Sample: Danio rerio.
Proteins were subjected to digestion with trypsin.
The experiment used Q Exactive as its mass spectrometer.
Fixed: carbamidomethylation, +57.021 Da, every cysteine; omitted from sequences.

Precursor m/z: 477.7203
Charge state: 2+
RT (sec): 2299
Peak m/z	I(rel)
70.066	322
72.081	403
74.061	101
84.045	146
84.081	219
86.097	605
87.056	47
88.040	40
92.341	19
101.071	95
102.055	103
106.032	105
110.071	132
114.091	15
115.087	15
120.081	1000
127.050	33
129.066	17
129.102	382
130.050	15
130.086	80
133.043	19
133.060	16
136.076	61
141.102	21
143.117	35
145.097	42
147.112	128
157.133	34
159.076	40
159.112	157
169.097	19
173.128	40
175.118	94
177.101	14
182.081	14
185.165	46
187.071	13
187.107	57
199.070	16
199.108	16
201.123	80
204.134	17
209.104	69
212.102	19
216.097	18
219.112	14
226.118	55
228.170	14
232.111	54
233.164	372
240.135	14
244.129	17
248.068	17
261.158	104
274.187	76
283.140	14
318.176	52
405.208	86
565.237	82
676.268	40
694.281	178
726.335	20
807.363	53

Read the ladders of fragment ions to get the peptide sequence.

The neutral mass of the precursor (m/z 477.7203, 2+) is 953.426 Da.

y ladder, read from the C-terminal end, beginning with water plus a proton (19.018):
y1 147.112: +128.094 = K
y3 318.176: +171.064 = a gap consistent with G + N
y4 405.208: +87.032 = S
y5 565.237: +160.029 = C(+57.02)
y7 807.363: +242.126 = a gap consistent with E + L/I, or K + N
From the last y ion to the whole peptide (MH+): 147.07 = F

b-ion ladder, read starting at the N-terminus, from a single proton (1.007):
b2 261.158: +260.151 = a gap consistent with F + L/I
b ion 694.281: +433.123 = a stretch that the mass alone does not identify
From the last b ion to the whole peptide (MH+, less water): 242.14 = a gap consistent with E + L/I, or K + N

b 261.158 plus y 807.363 differs from the neutral mass plus two protons by 113.08 = L/I
b 261.158 plus y 565.237 differs from the neutral mass plus two protons by 129.05 = E
b 694.281 plus y 318.176 differs from the neutral mass plus two protons by 57.02 = G
b 694.281 plus y 147.112 differs from the neutral mass plus two protons by 114.05 = N

The peptide assignment is FLECSGNK, for which the calculated mass is 953.428 Da. The ladders do not distinguish L from I.

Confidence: 99%
Peak labels:
y1	147.112
y3	318.176
y4	405.208
y5	565.237
y7	807.363
b2	261.158
b6	694.281
y1-18	129.102
y1-17	130.086
y2-17	244.129
b6-18	676.268
a2	233.164
int. CS	248.068
immonium E-18	84.045
immonium K-17	84.081
immonium L/I	86.097
immonium N	87.056
immonium E	102.055
immonium F	120.081
immonium C(cam)	133.043